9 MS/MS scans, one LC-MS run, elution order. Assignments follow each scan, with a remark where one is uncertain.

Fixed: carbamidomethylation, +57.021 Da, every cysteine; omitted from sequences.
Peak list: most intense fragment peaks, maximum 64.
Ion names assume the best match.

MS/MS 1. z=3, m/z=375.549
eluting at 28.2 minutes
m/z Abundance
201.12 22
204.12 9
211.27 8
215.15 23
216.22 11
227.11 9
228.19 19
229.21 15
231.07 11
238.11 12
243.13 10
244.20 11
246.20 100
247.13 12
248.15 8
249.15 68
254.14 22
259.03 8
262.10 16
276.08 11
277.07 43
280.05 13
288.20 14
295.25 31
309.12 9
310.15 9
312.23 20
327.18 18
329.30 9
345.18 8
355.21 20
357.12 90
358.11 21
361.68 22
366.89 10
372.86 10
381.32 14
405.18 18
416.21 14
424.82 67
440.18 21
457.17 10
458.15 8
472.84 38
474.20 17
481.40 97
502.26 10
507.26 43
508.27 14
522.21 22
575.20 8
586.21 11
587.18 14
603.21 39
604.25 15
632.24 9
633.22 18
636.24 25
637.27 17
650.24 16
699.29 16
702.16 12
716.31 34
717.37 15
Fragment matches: 246.20 -> y2 +VK | 522.21 -> y4 +FE | 650.24 -> y5 +Q | 424.82 -> y6^2 +K(but) | 481.40 -> y7^2 +L | 277.07 -> b2 +YL | 603.21 -> b4 +K(but)Q | 440.18 -> b6^2 +FE | 259.03 -> b2-18 | 457.17 -> b3-18 | 249.15 -> a2 | 604.25 -> b4+i
First choice: YLK(but)QFEVK
Probability: 90%
Mods: butyrylation on K3
Calculated monoisotopic mass: 1123.6277 Da
Measured neutral mass: 1123.625 Da

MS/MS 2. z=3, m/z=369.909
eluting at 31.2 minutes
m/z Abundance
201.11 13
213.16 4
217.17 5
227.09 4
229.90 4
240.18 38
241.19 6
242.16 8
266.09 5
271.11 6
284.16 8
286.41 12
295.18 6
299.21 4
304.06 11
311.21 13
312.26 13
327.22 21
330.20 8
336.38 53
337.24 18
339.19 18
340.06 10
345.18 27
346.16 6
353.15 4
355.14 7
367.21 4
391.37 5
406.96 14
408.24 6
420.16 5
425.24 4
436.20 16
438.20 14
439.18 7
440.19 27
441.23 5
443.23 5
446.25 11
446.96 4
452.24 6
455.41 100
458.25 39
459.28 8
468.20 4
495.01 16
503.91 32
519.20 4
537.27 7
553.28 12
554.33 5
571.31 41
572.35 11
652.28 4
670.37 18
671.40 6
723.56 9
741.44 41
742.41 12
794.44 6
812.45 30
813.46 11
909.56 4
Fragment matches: no ion series assigned
First choice: no confident match
Measured neutral mass: 1106.705 Da

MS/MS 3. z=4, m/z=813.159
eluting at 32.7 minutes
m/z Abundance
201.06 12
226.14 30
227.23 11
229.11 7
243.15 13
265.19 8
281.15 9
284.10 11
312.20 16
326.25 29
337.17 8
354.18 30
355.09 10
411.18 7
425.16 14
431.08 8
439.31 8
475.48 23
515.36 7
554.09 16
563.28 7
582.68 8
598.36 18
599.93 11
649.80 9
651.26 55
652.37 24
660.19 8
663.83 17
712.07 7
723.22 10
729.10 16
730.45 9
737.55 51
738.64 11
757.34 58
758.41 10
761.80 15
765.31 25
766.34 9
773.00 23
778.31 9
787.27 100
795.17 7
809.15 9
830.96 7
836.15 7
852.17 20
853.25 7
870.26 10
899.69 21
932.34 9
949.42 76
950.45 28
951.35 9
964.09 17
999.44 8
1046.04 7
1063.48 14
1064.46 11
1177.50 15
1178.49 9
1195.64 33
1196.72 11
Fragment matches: 425.16 -> y3 +IHR | 651.26 -> y5 +PE | 326.25 -> y5^2 | 765.31 -> y6 +N | 949.42 -> y8 +PS | 1063.48 -> y9 +N | 1177.50 -> y10 +N | 582.68 -> b10^2 | 663.83 -> b11^2 +Y | 737.55 -> b12^2 +F | 787.27 -> b13^2 +V | 932.34 -> y8-17 | 312.20 -> y2 or b5-18^2 | 899.69 -> b15^2 or b23^3 | 652.37 -> y5+i | 766.34 -> y6+i | 950.45 -> y8+i | 1064.46 -> y9+i | 1178.49 -> y10+i
First choice: K(but)AEELAEKHGYFVPQQFNNPSNPEIHR
Probability: 50%
Alternatives: KAEELAEK(but)HGYFVPQQFNNPSNPEIHR (30%)
These differ only in where the modification sits.
Measured neutral mass: 3248.607 Da

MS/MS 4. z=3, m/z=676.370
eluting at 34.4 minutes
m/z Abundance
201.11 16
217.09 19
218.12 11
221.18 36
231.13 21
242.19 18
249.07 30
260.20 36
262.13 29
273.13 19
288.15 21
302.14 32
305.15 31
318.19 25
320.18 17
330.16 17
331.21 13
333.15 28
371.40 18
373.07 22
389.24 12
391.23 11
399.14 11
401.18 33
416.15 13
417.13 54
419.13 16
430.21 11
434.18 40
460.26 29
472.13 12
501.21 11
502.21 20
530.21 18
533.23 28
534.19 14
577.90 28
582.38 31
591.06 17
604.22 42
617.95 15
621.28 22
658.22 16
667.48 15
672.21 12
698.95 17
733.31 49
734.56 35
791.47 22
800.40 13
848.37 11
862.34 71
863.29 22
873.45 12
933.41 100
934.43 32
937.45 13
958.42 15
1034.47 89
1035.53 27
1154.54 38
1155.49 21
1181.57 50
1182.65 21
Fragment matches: 333.15 -> y2 +WK | 621.28 -> y5 +SSN | 734.56 -> y6 +I | 958.42 -> y8 +SH | 1154.54 -> y10 +PV | 577.90 -> y10^2 | 242.19 -> b2 +KI | 430.21 -> b4 +ST | 501.21 -> b5 +A | 330.16 -> b7^2 +GT | 873.45 -> b9 +TI | 848.37 -> b17^2 | 1155.49 -> y10+i
First choice: KISTAGTTIPVSHISSNWK
Probability: 99%
Mods: none
Calculated monoisotopic mass: 2026.0847 Da
Measured neutral mass: 2026.088 Da
Specificity: one end was not made by the enzyme

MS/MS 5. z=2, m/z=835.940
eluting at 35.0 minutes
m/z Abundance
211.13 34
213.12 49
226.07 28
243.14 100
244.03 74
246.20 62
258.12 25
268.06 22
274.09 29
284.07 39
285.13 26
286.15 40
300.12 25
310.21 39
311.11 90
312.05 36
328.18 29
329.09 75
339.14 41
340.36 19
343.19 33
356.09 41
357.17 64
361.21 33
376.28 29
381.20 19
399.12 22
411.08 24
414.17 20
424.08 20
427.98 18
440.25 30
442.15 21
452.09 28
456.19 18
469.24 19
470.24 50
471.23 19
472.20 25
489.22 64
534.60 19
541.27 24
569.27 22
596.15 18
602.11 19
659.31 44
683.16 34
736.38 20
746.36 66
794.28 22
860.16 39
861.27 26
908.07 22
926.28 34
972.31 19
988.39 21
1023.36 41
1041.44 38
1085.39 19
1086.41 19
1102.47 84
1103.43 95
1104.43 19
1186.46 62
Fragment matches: 246.20 -> y2 +VK | 361.21 -> y3 +D | 489.22 -> y4 +Q | 659.31 -> y6 +GI | 746.36 -> y7 +S | 988.39 -> y9 +QN | 1102.47 -> y10 +N | 357.17 -> b4 | 470.24 -> b5 +L | 569.27 -> b6 +V | 472.20 -> y4-17 | 226.07 -> b3-18 | 339.14 -> b4-18 | 794.28 -> b8-17 | 442.15 -> a5 | 541.27 -> a6
First choice: AN(deam)GILVNQNSGIQDVK
Probability: 95%
Mods: deamidation on N2
Calculated monoisotopic mass: 1669.8635 Da
Measured neutral mass: 1669.865 Da

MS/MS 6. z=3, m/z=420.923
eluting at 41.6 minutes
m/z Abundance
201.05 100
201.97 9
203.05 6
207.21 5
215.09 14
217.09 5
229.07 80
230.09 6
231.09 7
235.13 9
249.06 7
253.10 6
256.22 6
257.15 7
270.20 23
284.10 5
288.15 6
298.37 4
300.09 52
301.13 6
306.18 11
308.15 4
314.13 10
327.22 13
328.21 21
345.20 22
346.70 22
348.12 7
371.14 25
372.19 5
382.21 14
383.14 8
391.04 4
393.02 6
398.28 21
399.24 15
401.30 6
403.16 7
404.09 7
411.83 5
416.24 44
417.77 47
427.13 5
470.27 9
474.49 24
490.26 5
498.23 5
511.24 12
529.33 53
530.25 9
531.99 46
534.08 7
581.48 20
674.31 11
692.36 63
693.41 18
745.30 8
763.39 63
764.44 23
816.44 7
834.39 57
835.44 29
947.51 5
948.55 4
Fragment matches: 345.20 -> y2 +K(but)K | 416.24 -> y3 +A | 529.33 -> y4 +I | 692.36 -> y5 +Y | 346.70 -> y5^2 | 763.39 -> y6 +A | 382.21 -> y6^2 | 834.39 -> y7 +A | 417.77 -> y7^2 | 947.51 -> y8 +L | 474.49 -> y8^2 | 531.99 -> y9^2 +D | 581.48 -> y10^2 +V | 314.13 -> b3 +VVD | 427.13 -> b4 +L | 498.23 -> b5 +A | 327.22 -> y2-18 | 328.21 -> y2-17 | 398.28 -> y3-18 | 511.24 -> y4-18 | 530.25 -> y4+i | 693.41 -> y5+i | 764.44 -> y6+i | 835.44 -> y7+i
First choice: VVDLAAYIAK(but)K
Probability: 60%
Alternatives: VVDLAAYIAKK(but) (25%)
These differ only in where the modification sits.
Measured neutral mass: 1259.747 Da

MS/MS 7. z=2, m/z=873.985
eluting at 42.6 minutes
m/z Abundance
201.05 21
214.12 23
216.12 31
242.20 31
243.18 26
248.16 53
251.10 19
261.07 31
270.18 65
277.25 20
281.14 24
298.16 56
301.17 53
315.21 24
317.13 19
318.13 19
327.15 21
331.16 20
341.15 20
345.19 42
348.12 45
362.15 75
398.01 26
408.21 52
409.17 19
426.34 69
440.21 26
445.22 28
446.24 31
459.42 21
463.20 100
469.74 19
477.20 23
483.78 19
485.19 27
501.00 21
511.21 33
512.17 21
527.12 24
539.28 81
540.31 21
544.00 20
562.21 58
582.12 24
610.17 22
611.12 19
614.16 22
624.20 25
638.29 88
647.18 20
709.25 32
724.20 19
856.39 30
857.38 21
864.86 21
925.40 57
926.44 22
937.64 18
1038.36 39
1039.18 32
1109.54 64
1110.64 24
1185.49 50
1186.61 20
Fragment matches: 248.16 -> y2 +TK | 362.15 -> y3 +N | 463.20 -> y4 +T | 562.21 -> y5 +V | 709.25 -> y6 +F | 937.64 -> y8 +DL | 1109.54 -> y10 +GD | 298.16 -> b2 +K(but)V | 426.34 -> b3 +Q | 539.28 -> b4 +L | 638.29 -> b5 +V | 925.40 -> b8 +GDD | 1038.36 -> b9 +L | 1185.49 -> b10 +F | 445.22 -> y4-18 | 281.14 -> b2-17 | 408.21 -> b3-18 | 270.18 -> a2 | 398.01 -> a3 | 864.86 -> p-18^2 | 540.31 -> b4+i | 926.44 -> b8+i | 1039.18 -> b9+i | 1110.64 -> y10+i | 1186.61 -> b10+i
First choice: K(but)VQLVGDDLFVTNTK
Probability: 75%
Measured neutral mass: 1745.955 Da

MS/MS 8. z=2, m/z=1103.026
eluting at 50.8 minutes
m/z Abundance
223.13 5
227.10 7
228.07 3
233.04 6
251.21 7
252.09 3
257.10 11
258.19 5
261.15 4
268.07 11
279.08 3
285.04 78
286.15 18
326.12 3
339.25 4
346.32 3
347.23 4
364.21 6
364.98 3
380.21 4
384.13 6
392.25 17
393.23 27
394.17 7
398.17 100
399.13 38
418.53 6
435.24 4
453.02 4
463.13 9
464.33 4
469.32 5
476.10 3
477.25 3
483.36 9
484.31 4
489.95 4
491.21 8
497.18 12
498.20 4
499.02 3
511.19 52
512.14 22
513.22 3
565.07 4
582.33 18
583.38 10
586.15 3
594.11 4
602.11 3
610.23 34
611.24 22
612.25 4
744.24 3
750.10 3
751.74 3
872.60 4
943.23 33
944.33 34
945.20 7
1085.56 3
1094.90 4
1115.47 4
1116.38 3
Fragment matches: 393.23 -> y3 +AFR | 943.23 -> y8 | 1115.47 -> y10 +GN(deam) | 285.04 -> b2 +FH | 398.17 -> b3 +L | 511.19 -> b4 +L | 610.23 -> b5 +V | 491.21 -> y4-17 | 380.21 -> b3-18 | 257.10 -> a2 | 483.36 -> a4 | 582.33 -> a5 | 394.17 -> y3+i | 399.13 -> b3+i | 512.14 -> b4+i | 1116.38 -> y10+i
First choice: FHLLVPYGYGN(deam)AYSNDAFR
Probability: 75%
Alternatives: FHLLVPYGYGNAYSN(deam)DAFR (15%)
These differ only in where the modification sits.
Measured neutral mass: 2204.037 Da

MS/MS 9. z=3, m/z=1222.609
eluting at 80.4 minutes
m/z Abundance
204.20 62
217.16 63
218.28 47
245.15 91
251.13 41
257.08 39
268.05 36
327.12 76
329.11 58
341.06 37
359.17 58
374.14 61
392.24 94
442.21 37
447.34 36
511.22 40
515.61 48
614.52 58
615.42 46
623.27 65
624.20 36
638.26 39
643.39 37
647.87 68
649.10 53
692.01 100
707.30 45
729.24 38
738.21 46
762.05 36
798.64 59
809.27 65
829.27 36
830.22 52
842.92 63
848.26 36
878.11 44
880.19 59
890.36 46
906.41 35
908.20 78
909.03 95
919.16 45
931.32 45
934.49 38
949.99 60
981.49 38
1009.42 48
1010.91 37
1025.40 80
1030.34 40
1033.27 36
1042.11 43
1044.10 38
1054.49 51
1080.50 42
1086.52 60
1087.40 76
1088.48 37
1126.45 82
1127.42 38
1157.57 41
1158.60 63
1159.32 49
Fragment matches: 204.20 -> y2 +GK | 374.14 -> y4 +AV | 1025.40 -> y9 | 623.27 -> b6 | 738.21 -> b7 +D | 809.27 -> b8 +A | 1126.45 -> b11 +VAM(ox) | 1042.11 -> b20^2 | 1127.42 -> b11+i
First choice: HDTIGVDAVAM(ox)CVNDVLAQGAEPLFFLDYLAVGK via the M+1 peak
Probability: 85%
Mods: oxidation on M11
Calculated monoisotopic mass: 3663.7953 Da
Measured neutral mass: 3664.805 Da (M+1 peak)

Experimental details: The specimen is from Bacillus subtilis subsp. subtilis NCIB 3610 = ATCC 6051 = DSM 10. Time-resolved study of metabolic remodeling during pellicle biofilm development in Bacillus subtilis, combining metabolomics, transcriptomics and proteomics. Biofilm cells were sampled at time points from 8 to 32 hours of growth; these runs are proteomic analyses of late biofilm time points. Sample details: strain: NCIB 3610; material: pellicle biofilm cells; time: 28 h. The digest was prepared with trypsin. Fragmentation used: HCD. Fragments were measured at unit resolution, so match them within 0.5 m/z.